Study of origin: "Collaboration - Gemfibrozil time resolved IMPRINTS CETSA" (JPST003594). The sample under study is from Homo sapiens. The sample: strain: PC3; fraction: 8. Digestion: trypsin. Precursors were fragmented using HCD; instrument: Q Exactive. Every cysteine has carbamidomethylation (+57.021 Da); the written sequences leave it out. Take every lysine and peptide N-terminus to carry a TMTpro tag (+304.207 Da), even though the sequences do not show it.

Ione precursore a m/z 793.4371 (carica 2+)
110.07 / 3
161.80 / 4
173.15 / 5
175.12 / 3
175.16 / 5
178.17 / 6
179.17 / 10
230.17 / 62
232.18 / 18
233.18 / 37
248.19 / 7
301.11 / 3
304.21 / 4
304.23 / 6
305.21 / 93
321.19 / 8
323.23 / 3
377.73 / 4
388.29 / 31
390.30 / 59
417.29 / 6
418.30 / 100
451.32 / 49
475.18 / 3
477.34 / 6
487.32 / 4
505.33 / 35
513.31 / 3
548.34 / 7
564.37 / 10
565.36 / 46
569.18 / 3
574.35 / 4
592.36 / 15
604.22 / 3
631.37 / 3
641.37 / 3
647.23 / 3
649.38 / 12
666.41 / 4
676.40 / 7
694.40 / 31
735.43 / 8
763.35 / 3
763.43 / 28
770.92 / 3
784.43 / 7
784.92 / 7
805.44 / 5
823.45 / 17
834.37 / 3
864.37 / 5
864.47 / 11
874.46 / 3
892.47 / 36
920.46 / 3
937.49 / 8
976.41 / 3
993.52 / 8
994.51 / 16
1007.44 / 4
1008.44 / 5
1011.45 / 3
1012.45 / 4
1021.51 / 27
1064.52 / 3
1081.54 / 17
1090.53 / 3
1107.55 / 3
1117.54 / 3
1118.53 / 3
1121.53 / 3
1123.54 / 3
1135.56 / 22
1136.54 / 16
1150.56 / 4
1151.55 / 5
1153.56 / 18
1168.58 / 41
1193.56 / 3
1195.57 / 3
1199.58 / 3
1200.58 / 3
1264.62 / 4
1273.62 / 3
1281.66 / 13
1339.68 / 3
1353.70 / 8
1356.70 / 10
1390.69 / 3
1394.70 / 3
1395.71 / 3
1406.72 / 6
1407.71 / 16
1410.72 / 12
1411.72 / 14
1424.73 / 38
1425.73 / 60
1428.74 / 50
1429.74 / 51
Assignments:
int GNE	301.11
tag ion	305.21
a1	390.30
b1	418.30
y1	451.32
a2	477.34
b2-H2O	487.32
b2	505.33
y2-NH3	548.34
a3	564.37
y2	565.36
b3-H2O	574.35
b3	592.36
b4-H2O	631.37
b4	649.38
y3-H2O	676.40
y3	694.40
a5	735.43
b5	763.43
precursor-H2O^2	784.43
precursor-NH3^2	784.92
y4-H2O	805.44
y4	823.45
a6	864.47
b6-H2O	874.46
b6	892.47
y5-NH3	920.46
y5	937.49
a7	993.52
y6	994.51
b7	1021.51
y7-NH3	1064.52
y7	1081.54
a8	1107.55
b8-H2O	1117.54
b8-NH3	1118.53
b8	1135.56
y8-H2O	1150.56
y8-NH3	1151.55
y8	1168.58
Candidate: LSSGNEENK [firm, 99%]
Monoisotopic mass: 1584.8604 Da; Intensity explained: 55%; Bonds covered: 8 of 8; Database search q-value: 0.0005; Residues whose order the peaks leave open: none